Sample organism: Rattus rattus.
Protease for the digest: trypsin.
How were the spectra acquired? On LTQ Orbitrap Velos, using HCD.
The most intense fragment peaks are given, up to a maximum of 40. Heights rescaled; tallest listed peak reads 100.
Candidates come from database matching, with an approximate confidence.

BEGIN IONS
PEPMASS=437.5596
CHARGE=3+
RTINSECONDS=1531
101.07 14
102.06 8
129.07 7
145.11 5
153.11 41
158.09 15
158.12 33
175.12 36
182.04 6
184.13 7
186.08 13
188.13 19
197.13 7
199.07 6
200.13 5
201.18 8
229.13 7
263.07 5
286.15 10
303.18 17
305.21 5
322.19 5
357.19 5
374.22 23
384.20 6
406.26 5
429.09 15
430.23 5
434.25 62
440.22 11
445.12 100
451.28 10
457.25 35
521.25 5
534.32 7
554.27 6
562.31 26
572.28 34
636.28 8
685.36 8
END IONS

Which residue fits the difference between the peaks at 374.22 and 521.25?
Gap of 147.03 observed, consistent with residue mass 147.04 for methionine (M) with oxidation.

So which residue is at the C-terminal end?
Arginine (R)

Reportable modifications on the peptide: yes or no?
Yes, as follows: an iTRAQ 8-plex tag on the N-terminus and oxidation on M5.

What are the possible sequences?
(itraq8)-EQLDM(ox)AGAR, 99%

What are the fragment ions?
434.25,b1
175.12,y1
457.25,y5-CH4SO
572.28,y6-CH4SO
562.31,b2
374.22,y4
303.18,y3
158.09,y1-NH3
101.07,Q immonium
286.15,y3-NH3
102.06,E immonium
636.28,y6
685.36,y7-CH4SO
229.13,y2-NH3
534.32,a2
406.26,a1
305.21,intact tag
357.19,y4-NH3
521.25,y5

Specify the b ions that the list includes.
b1 and b2.

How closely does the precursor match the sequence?
The m/z should be 437.5607 in theory, so the error is -2.5 ppm.

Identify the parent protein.
Dynactin subunit 1 (Dctn1, P28023, Rattus norvegicus), residues 486 to 494; number of other genes with the same peptide: 1.